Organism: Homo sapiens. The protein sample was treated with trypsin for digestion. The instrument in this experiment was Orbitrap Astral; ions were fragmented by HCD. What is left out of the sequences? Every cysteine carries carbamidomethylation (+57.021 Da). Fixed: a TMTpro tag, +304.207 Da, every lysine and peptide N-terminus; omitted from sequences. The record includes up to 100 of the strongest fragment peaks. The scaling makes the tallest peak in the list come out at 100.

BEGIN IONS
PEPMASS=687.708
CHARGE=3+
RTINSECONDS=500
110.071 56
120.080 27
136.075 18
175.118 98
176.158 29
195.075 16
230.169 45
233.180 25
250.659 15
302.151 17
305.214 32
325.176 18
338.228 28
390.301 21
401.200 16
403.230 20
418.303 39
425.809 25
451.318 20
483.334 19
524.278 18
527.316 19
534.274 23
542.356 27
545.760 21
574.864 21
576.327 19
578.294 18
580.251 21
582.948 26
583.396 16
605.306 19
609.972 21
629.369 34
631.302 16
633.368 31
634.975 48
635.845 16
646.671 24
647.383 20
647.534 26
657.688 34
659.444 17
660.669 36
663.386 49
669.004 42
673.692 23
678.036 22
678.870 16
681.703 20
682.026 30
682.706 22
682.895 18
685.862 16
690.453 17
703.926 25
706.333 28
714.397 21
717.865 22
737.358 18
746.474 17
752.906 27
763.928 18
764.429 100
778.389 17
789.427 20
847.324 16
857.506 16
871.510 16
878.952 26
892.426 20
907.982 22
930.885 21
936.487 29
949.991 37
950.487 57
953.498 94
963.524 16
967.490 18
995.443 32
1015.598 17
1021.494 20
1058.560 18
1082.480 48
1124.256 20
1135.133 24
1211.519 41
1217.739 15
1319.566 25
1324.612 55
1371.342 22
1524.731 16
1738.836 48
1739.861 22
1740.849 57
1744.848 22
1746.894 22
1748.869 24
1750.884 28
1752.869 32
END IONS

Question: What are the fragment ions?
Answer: 175.12 y(1) +R | 403.23 y(3) +VE | 534.27 y(4) +M | 605.31 y(5) +A | 995.44 y(8) +QMM | 1082.48 y(9) +S | 1211.52 y(10) +E | 1324.61 y(11) +L | 425.81 b(2)++ +KL | 663.39 b(6)++ | 764.43 b(8)++ +MA | 681.70 precursor-H2O+++ | 682.03 precursor-NH3+++ | 302.15 int(AMV) | 305.21 tag ion

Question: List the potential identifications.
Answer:
1. KLESQMMAMVER - 0.99

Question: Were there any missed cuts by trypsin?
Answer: The peptide has 1, after K1.

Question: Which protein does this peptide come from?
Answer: Colorectal mutant cancer protein (MCC, P23508), residues 789 to 800.